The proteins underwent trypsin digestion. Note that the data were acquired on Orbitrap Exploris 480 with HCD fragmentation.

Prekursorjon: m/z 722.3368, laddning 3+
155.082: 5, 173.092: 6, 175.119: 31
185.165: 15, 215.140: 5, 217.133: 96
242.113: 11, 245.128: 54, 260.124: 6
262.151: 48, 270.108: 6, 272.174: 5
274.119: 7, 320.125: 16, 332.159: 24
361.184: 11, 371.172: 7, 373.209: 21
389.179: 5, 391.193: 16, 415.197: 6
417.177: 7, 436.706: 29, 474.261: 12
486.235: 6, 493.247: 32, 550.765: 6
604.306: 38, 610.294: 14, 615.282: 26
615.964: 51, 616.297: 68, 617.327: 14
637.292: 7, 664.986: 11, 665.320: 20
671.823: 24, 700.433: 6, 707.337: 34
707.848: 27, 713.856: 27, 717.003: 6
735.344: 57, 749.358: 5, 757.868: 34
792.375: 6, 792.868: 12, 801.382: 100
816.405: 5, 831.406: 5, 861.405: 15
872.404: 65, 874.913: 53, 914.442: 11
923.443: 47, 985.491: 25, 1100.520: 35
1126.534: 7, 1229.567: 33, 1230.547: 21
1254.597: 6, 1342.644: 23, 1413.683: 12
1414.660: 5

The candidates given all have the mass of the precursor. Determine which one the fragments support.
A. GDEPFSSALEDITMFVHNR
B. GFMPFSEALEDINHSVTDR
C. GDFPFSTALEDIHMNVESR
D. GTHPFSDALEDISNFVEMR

GDFPFSTALEDIHMNVESR, choice C. b and y ions matched: 1 for A, 2 for B, 23 for C and 1 for D.

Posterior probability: 99%
Peak annotations: int(TA-H2O) at 155.082 | int(TA) at 173.092 | y(1) at 175.119 | int(STA-H2O) at 242.113 | y(2)-NH3 at 245.128 | int(STA) at 260.124 | y(2) at 262.151 | b(3) at 320.125 | int(PFS) at 332.159 | int(STAL) at 373.209 | a(4) at 389.179 | y(3) at 391.193 | b(4) at 417.177 | y(7)++ at 436.706 | y(8)++ at 493.247 | y(9)++ at 550.765 | y(5) at 604.306 | y(10)++ at 615.282 | y(16)+++ at 615.964 | y(16)+++ 13C at 616.297 | int(PFSTAL) at 617.327 | y(17)+++ at 664.986 | y(17)+++ 13C at 665.320 | y(11)++ at 671.823 | y(12)++ at 707.337 | y(6) at 735.344 | y(13)-NH3++ at 749.358 | y(13)++ at 757.868 | y(14)-H2O++ at 792.375 | y(14)-NH3++ at 792.868 | y(14)++ at 801.382 | y(7) at 872.404 | y(15)++ at 874.913 | y(16)-H2O++ at 914.442 | y(16)++ at 923.443 | y(8) at 985.491 | y(9) at 1100.520 | y(10) at 1229.567 | y(11) at 1342.644 | y(12) at 1413.683